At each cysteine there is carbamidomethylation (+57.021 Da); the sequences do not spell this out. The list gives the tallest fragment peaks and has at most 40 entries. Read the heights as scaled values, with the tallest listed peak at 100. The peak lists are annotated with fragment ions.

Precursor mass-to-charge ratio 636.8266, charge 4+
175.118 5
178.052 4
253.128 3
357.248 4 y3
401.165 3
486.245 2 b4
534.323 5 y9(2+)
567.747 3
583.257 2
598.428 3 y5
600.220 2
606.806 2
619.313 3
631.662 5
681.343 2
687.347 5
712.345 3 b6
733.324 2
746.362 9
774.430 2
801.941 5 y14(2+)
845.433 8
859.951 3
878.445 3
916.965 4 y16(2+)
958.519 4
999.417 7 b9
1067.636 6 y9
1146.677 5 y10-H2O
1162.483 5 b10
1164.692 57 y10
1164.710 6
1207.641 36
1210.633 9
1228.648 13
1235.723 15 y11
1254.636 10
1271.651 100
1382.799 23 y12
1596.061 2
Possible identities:
- IKDEPEDDGYFAPPKEDIKPLK (0.90)
Modifications: none | Elemental formula: C116H178N26O38 | Explained intensity: 37% | Bond coverage: 10 of 21 | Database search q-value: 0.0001 | Species: Mus musculus | Order not fixed by the main ion series: I1-E4, P5-E6, P14-D17, I18-K19, P20-K22

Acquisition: Taxonomy: Mus musculus. Digestion: trypsin. For these measurements the instrument was Orbitrap Fusion Lumos. Peaks come from MaxQuant's processed lists, in which most multiply charged fragments are given as 1+.